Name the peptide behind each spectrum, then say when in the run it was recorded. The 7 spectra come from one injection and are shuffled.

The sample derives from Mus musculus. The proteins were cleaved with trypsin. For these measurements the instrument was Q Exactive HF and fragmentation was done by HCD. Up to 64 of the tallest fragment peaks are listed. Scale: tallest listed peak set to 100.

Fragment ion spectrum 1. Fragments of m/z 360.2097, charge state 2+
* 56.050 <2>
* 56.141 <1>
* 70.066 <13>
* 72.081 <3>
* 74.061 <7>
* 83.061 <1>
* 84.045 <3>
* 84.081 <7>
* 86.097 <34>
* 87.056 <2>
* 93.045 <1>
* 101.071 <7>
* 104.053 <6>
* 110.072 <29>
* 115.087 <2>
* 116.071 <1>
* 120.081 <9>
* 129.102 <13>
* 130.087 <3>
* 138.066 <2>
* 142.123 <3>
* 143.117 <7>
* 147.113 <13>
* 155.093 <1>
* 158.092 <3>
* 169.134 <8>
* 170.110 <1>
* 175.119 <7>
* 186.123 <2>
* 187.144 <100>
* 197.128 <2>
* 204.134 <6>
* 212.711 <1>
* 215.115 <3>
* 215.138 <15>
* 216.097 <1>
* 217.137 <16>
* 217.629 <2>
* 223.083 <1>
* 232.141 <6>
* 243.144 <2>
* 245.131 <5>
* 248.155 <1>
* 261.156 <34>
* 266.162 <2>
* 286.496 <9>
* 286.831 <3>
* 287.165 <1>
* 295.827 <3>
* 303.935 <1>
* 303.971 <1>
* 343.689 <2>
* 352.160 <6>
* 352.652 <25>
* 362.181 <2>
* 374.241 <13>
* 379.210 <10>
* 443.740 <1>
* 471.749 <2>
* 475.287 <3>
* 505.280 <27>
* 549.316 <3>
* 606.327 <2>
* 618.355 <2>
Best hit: TIMIGGK - 99%
Fragment annotation: a2 at 187.144; imm. L/I at 86.097; y3 at 261.156; y5 at 505.280; int(IM-CO) at 217.137; b2 at 215.138; y4 at 374.241; y1-H2O at 129.102; y1 at 147.113; imm. K-NH3 at 84.081; a1 at 74.061; y2 at 204.134; imm. M at 104.053; int(IM) at 245.131; y1-NH3 at 130.087; y2-H2O at 186.123; b2-H2O at 197.128; y3-H2O at 243.144
tR = 26.9 min

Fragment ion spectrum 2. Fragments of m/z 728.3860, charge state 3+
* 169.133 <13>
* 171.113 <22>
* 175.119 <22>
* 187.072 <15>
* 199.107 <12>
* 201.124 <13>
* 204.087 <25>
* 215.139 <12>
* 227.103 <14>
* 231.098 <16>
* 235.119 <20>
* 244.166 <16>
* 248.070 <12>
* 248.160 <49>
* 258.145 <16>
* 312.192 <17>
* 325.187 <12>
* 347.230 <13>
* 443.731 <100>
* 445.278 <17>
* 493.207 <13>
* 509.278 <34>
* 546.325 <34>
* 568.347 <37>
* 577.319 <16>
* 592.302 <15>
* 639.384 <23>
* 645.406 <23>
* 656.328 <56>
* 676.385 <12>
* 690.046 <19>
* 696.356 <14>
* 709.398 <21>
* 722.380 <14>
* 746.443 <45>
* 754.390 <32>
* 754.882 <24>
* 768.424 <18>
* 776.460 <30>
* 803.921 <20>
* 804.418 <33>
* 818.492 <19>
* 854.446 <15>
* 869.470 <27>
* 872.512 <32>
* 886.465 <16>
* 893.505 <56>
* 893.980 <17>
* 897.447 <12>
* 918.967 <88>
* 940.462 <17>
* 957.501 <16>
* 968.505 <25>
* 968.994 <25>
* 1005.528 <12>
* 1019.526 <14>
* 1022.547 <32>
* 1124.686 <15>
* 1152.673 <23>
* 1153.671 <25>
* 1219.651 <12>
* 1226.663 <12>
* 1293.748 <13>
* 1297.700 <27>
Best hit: DRFRVPDAPEQPVVTEVTK - 99%
Fragment annotation: b7(2+) at 443.731; b16(2+) at 918.967; b11(2+) at 656.328; y2 at 248.160; b14(2+) M+1 at 804.418; y8 at 872.512; b13(2+) at 754.390; y12 at 1297.700; b17(2+) at 968.505; b14(2+) at 803.921; y18(3+) at 690.046; b8-NH3 at 940.462; y5 at 577.319; b7 at 886.465; b8 at 957.501; b10(2+) at 592.302; b15(2+) at 854.446; parent-H2O(3+) at 722.380; y3 at 347.230; y11 at 1226.663; y6 at 676.385; int(QPV) at 325.187
Likely co-fragmented peptide: ADSC(cam)EFTVTGLQK, charge 2, m/z 728.34; its peaks: b2 at 187.072; y4 at 445.278; y5 at 546.325; y7 at 746.443; y8 at 893.505
tR = 48.5 min

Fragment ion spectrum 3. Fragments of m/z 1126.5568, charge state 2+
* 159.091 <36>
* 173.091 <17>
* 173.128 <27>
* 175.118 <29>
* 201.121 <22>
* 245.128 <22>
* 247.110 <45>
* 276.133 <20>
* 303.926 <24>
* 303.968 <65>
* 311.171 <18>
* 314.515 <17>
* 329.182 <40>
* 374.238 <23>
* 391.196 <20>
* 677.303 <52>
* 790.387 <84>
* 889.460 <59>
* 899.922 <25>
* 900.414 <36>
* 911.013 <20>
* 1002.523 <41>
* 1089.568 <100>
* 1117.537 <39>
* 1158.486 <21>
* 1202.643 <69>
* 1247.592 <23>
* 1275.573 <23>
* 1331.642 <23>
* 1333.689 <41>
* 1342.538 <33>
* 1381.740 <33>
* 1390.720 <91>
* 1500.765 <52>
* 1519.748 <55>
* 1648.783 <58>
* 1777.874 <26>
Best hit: QSLFQEEGMLSLVLNC(cam)IDR - 99%
Fragment annotation: y9 at 1089.568; y12 at 1390.720; y6 at 790.387; y10 at 1202.643; y7 at 889.460; y14 at 1648.783; y13 at 1519.748; y5 at 677.303; y11 at 1333.689; y8 at 1002.523; b3 at 329.182; parent-H2O(2+) at 1117.537; y1 at 175.118; int(SL-CO) at 173.128; int(SL) at 201.121; int(FQ) at 276.133; b3-H2O at 311.171
tR = 89.3 min

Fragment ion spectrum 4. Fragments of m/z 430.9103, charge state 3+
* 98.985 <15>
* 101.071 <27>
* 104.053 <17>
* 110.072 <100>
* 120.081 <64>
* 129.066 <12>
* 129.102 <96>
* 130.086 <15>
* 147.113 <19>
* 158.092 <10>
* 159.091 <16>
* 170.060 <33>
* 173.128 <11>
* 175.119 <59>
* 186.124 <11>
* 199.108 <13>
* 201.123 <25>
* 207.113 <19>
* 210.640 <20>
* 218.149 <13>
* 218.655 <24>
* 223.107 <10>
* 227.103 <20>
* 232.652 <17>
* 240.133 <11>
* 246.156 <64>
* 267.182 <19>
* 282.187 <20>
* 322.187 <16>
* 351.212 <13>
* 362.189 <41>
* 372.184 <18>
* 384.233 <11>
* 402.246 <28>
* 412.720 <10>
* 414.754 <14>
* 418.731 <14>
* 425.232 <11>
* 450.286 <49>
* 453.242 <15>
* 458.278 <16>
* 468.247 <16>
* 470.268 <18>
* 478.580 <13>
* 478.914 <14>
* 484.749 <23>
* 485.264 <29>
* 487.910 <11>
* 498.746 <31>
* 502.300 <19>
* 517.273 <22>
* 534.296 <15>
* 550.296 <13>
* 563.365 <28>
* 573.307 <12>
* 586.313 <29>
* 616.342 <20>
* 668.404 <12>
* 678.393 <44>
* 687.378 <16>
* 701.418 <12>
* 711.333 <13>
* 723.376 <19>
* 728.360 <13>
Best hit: KQDLQDLFRK - 99%
Fragment annotation: y1-H2O at 129.102; b2-H2O(2+) at 120.081; y3 at 450.286; y5 at 678.393; b4 at 485.264; y4 at 563.365; imm. Q at 101.071; y4(2+) at 282.187; y1 at 147.113; b3 at 372.184; b4-NH3 at 468.247; y1-NH3 at 130.086; b6 at 728.360; b6-NH3 at 711.333; y9-NH3(2+) at 573.307; parent-NH3(3+) at 425.232; b2-NH3 at 240.133
tR = 34.9 min

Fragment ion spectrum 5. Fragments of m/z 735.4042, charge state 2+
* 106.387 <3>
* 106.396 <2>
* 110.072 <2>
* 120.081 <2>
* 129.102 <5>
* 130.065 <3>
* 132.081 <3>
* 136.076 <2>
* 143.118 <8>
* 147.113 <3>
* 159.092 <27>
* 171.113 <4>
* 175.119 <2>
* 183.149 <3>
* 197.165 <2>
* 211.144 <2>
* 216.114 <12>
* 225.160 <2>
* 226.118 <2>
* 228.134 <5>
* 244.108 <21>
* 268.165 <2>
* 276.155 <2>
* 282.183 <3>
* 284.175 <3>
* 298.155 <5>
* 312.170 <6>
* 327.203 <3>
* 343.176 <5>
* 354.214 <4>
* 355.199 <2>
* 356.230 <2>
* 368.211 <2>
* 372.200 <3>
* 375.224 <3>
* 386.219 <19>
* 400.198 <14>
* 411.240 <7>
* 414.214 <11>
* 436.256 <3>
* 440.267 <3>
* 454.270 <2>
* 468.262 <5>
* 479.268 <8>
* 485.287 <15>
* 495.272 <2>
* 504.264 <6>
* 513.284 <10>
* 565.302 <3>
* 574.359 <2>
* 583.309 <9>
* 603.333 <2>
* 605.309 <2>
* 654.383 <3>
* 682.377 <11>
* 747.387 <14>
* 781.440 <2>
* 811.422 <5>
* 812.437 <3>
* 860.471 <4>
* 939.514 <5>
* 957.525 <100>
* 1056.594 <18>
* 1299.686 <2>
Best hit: GIGWVPIGSVEVEK - 95%
Fragment annotation: y9 at 957.525; imm. W at 159.092; int(GW) at 244.108; a4 at 386.219; y10 at 1056.594; a5 at 485.287; y7 at 747.387; int(GW-CO) at 216.114; b4 at 414.214; b5 at 513.284; int(PIGSVE) at 583.309; a2 at 143.118; y9(2+) at 479.268; y4 at 504.264; int(GWV) at 343.176; y1-H2O at 129.102; b3 at 228.134; y9-H2O at 939.514; b2 at 171.113; y8 at 860.471; int(PI-CO) at 183.149; y3 at 375.224; y1 at 147.113; b5-H2O at 495.272; y12 at 1299.686; y5 at 603.333; int(PIGS) at 355.199; y2 at 276.155; int(PIG) at 268.165; int(PI) at 211.144
tR = 71.1 min

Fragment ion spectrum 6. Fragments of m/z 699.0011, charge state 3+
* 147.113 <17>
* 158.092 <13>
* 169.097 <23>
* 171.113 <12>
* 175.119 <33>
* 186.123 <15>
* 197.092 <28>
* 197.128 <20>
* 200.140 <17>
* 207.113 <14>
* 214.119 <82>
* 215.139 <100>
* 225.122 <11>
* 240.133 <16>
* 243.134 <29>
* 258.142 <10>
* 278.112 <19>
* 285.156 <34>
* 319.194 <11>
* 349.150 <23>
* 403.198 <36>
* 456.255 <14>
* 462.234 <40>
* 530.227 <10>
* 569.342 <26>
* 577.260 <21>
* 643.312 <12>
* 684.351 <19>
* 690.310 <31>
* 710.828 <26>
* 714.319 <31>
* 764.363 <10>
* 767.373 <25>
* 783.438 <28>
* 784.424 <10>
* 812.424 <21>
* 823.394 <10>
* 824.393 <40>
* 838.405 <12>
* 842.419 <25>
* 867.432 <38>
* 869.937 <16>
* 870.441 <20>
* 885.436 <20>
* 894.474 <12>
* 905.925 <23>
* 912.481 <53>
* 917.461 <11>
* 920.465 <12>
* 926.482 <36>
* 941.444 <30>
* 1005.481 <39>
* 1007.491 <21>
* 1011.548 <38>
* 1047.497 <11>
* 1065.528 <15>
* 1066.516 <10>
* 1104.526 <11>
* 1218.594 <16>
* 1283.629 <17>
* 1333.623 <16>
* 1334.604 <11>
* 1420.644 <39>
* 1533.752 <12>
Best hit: VNAYNLSDNVYKHDWEK - 99%
Fragment annotation: b2 at 214.119; y3 at 462.234; y13(2+) at 824.393; y7 at 1005.481; y11 at 1420.644; b3 at 285.156; y5 at 714.319; y15(2+) at 941.444; b2-NH3 at 197.092; y11(2+) at 710.828; y12(2+) at 767.373; y6 at 842.419; y14(2+) at 905.925; y5-NH3(2+) at 349.150; y4 at 577.260; int(YN) at 278.112; y1 at 147.113; y10 at 1333.623; y9 at 1218.594; a2 at 186.123; y12 at 1533.752; y2-H2O at 258.142
tR = 43.1 min

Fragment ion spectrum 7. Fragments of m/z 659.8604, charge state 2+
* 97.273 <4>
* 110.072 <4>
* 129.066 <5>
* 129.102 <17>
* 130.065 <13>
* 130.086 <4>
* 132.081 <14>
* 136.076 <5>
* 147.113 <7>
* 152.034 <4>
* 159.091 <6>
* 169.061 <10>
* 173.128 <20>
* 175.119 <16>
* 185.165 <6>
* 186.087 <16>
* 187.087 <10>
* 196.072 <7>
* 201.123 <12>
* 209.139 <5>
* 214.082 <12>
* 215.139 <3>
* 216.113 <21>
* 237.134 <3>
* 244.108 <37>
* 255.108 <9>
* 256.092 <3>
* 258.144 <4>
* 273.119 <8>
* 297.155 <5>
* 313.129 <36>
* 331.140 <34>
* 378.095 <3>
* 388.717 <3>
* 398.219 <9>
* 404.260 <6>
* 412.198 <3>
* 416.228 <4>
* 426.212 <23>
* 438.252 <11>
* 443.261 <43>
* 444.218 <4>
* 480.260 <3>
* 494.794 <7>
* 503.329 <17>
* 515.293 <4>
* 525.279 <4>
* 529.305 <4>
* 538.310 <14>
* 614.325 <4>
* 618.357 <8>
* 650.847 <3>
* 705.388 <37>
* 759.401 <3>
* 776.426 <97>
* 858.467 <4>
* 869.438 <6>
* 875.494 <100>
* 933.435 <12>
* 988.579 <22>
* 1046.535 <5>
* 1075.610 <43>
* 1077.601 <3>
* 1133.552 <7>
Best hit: GWSIVASDVTKR - 99%
Fragment annotation: y8 at 875.494; y7 at 776.426; y10 at 1075.610; b2 at 244.108; y6 at 705.388; b3-H2O at 313.129; b3 at 331.140; b4-H2O at 426.212; y9 at 988.579; a2 at 216.113; int(SI-CO) at 173.128; y4 at 503.329; y1 at 175.119; y10(2+) at 538.310; int(SI) at 201.123; y8(2+) at 438.252; y5 at 618.357; y9(2+) at 494.794; imm. W at 159.091; y3 at 404.260; y8-NH3 at 858.467; int(VAS) at 258.144; b5-H2O at 525.279; y10-H2O(2+) at 529.305; b6 at 614.325; y7(2+) at 388.717; y7-NH3 at 759.401
tR = 42.6 min